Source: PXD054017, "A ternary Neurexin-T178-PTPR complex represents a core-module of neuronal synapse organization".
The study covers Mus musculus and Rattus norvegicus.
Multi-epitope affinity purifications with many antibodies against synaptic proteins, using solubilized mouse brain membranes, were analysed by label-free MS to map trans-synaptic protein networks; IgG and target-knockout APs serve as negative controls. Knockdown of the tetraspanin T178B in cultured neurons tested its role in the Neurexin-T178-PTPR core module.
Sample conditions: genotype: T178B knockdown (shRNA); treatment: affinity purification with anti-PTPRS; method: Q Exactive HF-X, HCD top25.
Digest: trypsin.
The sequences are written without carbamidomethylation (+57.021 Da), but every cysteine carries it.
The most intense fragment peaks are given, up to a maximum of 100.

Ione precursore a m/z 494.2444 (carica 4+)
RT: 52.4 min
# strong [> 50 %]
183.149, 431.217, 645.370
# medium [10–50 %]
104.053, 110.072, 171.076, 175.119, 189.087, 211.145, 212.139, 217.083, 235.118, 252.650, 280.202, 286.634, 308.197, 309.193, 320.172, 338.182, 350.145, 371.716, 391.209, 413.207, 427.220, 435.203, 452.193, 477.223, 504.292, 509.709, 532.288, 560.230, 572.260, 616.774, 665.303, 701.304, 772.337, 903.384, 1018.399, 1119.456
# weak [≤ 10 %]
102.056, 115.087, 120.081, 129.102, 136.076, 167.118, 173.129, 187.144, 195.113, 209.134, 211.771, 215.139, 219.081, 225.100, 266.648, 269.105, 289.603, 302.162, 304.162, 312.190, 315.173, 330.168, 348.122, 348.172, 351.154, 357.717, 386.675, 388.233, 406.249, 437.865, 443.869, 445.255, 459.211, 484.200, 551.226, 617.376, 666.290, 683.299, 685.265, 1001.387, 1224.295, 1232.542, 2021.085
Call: LSHPPIPITDMAEHMER (confidence 0.99)
Mods: none
Elemental formula: C85H136N24O26S2
Calculated mass: 1972.9499 Da
Bonds covered: 13 of 16
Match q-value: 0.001
Precursor neutral mass: 1972.948 Da
Cleavage: one end was not made by the enzyme
Residues whose order the peaks leave open: L1-H3
Peak labels: y1 (175.12) | y2 (304.16) | y3 (435.20) | y4 (572.26) | y4++ (286.63) | y5 (701.30) | y5++ (351.15) | y6 (772.34) | y6++ (386.68) | y7 (903.38) | y7++ (452.19) | y8 (1018.40) | y8++ (509.71) | y9 (1119.46) | y9++ (560.23) | y10 (1232.54) | y10++ (616.77) | y11++ (665.30) | y11+++ (443.87) | b3 (338.18) | b5 (532.29) | b5++ (266.65) | b6 (645.37) | b7++ (371.72) | y5-H2O (683.30) | y8-NH3 (1001.39) | y9-H2O++ (551.23) | b3-H2O (320.17) | a2 (173.13) | a5 (504.29) | a6 (617.38) | internal PP-CO (167.12) | internal PI-CO (183.15) | internal IT-CO (187.14) | internal TD-CO (189.09) | internal PP (195.11) | internal PI (211.15) | internal IT (215.14) | internal TD (217.08) | internal SH (225.10) | internal HP (235.12) | internal HM (269.11) | internal PPI (308.20) | internal PIT (312.19) | internal ITD (330.17) | internal TDM (348.12) | internal PITD (427.22) | internal HPPI (445.26) | Imm-E (102.06) | Imm-M (104.05) | Imm-H (110.07)